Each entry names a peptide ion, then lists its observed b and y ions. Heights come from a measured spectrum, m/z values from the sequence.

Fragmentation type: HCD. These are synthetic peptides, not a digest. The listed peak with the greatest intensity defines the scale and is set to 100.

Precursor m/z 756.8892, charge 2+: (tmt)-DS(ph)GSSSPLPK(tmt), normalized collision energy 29
```text
> 345.1971 25 "b1"
> 376.2757 16 "y1"
> 473.3285 100 "y2"
> 512.1955 14 "b2"
> 656.2490 4 "b4"
> 683.4653 32 "y4"
> 770.4974 14 "y5"
> 857.5294 8 "y6"
> 944.5614 3 "y7"
> 1001.5829 23 "y8"
> 1040.4498 12 "b8"
> 1168.5812 7 "y9"
```

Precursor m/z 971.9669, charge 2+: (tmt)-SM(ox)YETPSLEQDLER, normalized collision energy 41
```text
> 175.1190 99 "y1"
> 304.1616 11 "y2"
> 317.2022 55 "b1"
> 417.2456 100 "y3"
> 464.2376 8 "b2"
> 532.2725 11 "y4"
> 627.3010 4 "b3"
> 660.3311 27 "y5"
> 756.3436 11 "b4"
> 789.3737 7 "y6"
> 857.3912 10 "b5"
> 902.4578 8 "y7"
> 989.4898 6 "y8"
> 1041.4761 4 "b7"
> 1086.5426 56 "y9"
> 1154.5601 5 "b8"
> 1187.5902 15 "y10"
> 1283.6027 2 "b9"
> 1316.6328 6 "y11"
> 1479.6962 7 "y12"
```

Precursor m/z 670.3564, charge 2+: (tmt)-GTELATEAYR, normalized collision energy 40
```text
> 175.1190 100 "y1"
> 287.1917 18 "b1"
> 338.1823 8 "y2"
> 388.2393 12 "b2"
> 409.2194 52 "y3"
> 517.2819 60 "b3"
> 630.3660 42 "b4"
> 701.4031 37 "b5"
> 710.3468 11 "y6"
> 802.4508 19 "b6"
> 823.4308 8 "y7"
> 931.4934 16 "b7"
> 1002.5305 6 "b8"
```